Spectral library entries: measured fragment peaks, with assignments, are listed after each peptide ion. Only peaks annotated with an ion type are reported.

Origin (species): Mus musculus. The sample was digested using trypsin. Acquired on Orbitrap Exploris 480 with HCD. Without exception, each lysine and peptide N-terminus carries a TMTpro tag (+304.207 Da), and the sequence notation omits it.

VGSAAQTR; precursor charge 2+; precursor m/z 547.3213
158.0934 367 y1-17
175.1201 999 y1
259.1419 303 y2-17
276.1684 179 y2
305.2161 270 intact tag
376.2899 215 a1
387.2016 157 y3-17
404.2855 314 b1
475.2653 136 y4
530.3295 117 b3-18
591.3835 126 a4
619.3773 724 b4
673.3299 118 y7-17
690.3571 624 y7
690.4153 625 b5
818.4741 233 b6
Estimated confidence: near certain, 99%